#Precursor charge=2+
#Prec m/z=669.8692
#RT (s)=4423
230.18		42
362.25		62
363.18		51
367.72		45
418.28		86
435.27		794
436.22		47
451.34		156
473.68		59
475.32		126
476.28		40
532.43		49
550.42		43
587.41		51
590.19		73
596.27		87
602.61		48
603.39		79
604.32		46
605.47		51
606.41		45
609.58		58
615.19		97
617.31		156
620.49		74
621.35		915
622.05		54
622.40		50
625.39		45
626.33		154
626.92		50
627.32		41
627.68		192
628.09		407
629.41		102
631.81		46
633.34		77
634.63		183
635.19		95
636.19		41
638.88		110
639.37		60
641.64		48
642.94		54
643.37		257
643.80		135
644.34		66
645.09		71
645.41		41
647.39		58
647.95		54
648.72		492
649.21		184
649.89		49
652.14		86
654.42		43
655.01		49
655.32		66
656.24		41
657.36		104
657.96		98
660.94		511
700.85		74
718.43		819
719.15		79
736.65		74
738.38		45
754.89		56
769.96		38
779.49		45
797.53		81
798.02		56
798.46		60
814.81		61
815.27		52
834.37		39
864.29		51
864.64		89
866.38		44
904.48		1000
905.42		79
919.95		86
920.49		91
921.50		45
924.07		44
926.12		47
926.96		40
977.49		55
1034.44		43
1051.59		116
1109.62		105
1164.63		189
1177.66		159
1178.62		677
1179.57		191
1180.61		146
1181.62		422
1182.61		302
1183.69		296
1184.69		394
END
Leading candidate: (tmtpro)-GLGADADFLR (prob. 99%)
Elemental formula: C53[13C]7H96N14[15N]2O18
Theoretical neutral mass: 1337.7264 Da
Precursor mass error: -1.9 ppm
Share of listed intensity explained: 36%
Bonds covered: 8 of 9
Protein: Alpha,alpha-trehalose-phosphate synthase [UDP-forming] (KY5_3675, A0A291QB44)
Protein positions: 237-246
Species: Streptomyces formicae
Interpreted peaks: y(3) at 435.27, y(4) at 550.42, y(5) at 621.35, y(9) at 977.49, b(1) at 362.25, b(2) at 475.32, b(3) at 532.43, b(5) at 718.43, b(7) at 904.48, b(8) at 1051.59, b(9) at 1164.63, y(3)-NH3 at 418.28, p-H2O^2 at 660.94, y(3) iso1 at 436.22, b(2) iso1 at 476.28, b(7) iso1 at 905.42

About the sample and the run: Species sampled: Streptomyces formicae. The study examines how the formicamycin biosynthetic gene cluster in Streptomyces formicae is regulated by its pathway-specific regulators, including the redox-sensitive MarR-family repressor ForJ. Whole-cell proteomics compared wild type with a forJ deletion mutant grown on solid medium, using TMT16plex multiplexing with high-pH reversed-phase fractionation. The sample: material: whole-cell biomass; medium: SFM agar; time: 5 days growth. Digested with trypsin. Setup: Orbitrap Eclipse, CID. The fragment scans are low resolution (about ±0.5 m/z).